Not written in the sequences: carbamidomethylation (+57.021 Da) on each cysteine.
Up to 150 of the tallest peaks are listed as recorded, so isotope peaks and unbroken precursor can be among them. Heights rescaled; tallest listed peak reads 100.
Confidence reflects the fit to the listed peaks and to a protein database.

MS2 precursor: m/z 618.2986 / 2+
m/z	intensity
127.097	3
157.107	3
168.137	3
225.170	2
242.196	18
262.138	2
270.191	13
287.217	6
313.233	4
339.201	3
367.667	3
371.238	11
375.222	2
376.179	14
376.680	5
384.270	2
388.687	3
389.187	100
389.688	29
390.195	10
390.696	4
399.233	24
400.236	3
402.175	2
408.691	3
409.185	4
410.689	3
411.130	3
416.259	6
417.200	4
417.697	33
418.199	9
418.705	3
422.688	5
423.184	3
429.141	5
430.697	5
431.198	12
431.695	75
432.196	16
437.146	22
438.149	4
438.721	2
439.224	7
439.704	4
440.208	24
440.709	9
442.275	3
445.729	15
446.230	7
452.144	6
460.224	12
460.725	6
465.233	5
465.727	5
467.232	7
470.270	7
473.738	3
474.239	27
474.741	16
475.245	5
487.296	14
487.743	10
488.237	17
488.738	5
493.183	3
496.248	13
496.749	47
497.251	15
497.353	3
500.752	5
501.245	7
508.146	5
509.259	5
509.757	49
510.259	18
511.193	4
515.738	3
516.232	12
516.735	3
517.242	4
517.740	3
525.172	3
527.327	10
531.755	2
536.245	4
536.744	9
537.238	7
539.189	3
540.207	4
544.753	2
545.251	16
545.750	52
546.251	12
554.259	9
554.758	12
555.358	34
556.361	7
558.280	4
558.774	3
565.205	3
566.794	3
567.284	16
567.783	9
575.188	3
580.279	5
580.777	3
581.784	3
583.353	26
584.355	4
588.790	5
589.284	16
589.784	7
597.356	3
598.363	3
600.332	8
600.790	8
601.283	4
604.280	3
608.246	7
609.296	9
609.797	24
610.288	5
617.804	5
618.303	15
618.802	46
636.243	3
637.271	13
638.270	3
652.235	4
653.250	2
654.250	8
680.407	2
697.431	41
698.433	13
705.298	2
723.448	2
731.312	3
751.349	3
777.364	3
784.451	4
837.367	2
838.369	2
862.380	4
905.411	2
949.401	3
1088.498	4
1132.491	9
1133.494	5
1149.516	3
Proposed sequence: no confident match
Precursor neutral mass: 1234.583 Da

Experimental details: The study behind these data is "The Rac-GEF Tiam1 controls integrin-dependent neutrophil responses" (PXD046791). The sample material stems from Mus musculus. Experimental condition: material: neutrophils; treatment: fMLP; bait GST-Rac1-G15A; extract: GST-Rac1-G15A pull-down, high-pH reversed-phase fractions. Cleavage enzyme: trypsin. Note that the data were acquired on Orbitrap Fusion Lumos with HCD fragmentation.